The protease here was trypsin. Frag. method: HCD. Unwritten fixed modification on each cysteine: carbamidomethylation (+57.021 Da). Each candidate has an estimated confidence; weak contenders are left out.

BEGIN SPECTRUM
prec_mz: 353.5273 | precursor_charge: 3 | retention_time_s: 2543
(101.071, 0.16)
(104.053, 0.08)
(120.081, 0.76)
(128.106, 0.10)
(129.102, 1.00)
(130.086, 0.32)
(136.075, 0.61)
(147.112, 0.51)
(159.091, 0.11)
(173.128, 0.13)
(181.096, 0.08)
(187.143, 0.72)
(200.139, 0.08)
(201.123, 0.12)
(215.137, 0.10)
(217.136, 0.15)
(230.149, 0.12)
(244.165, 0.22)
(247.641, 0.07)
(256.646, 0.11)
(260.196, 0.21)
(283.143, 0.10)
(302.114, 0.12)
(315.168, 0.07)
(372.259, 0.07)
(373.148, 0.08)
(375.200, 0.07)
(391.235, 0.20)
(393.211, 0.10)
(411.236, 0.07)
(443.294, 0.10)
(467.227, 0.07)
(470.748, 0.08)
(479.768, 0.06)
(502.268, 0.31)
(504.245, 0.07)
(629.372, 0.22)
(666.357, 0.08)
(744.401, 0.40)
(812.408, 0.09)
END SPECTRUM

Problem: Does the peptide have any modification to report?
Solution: No, there is none to report.

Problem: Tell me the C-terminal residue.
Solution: Lysine (K).

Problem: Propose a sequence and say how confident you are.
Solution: TKYFQMLK - 0.99

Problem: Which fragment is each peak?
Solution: 101.071 -> imm. Q, 104.053 -> imm. M, 120.081 -> imm. F, 129.102 -> y1-H2O, 130.086 -> y1-NH3, 136.075 -> imm. Y, 147.112 -> y1, 230.149 -> b2, 260.196 -> y2, 375.200 -> b3-H2O, 391.235 -> y3, 393.211 -> b3, 470.748 -> y7-NH3²⁺, 502.268 -> y4-NH3, 666.357 -> y5

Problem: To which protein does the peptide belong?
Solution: Kinetochore-associated protein 1 (KNTC1, P50748), residues 2144 to 2151.

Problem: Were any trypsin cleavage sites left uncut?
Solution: Number missed: 1, directly after K2.

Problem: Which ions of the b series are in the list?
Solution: b2 and b3.

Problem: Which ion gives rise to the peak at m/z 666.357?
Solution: That peak, m/z 666.357, is y5: the last 5 residues (FQMLK), charge 1+.